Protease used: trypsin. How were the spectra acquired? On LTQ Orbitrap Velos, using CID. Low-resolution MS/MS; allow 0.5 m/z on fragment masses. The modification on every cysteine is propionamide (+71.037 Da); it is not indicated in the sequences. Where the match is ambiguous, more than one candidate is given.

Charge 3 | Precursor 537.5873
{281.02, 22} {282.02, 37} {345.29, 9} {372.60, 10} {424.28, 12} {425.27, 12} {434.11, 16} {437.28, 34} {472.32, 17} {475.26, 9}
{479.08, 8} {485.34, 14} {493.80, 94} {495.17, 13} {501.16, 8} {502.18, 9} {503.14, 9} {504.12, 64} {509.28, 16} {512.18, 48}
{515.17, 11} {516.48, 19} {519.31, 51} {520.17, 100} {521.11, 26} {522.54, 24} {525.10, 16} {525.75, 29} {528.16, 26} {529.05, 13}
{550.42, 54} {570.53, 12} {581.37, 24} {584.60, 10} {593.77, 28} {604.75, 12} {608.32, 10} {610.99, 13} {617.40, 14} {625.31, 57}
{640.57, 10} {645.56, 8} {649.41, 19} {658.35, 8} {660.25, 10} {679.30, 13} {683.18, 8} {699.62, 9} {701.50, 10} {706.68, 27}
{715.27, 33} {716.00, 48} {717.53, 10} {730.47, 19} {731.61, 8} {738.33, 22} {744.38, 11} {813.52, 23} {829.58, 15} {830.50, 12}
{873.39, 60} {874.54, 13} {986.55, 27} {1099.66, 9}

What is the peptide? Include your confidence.
HPQAFYEILSENY (almost certain)

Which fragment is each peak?
425.27 y3+ +ENY, 512.18 y4+ +S, 625.31 y5+ +L, 738.33 y6+ +I, 581.37 b5+, 744.38 b6+ +Y, 372.60 b6++, 873.39 b7+ +E, 437.28 b7++, 986.55 b8+ +I, 493.80 b8++, 1099.66 b9+ +L, 550.42 b9++, 593.77 b10++ +S, 658.35 b11++ +E, 715.27 b12++ +N, 495.17 y4-NH3+, 608.32 y5-NH3+, 874.54 b7+ iso1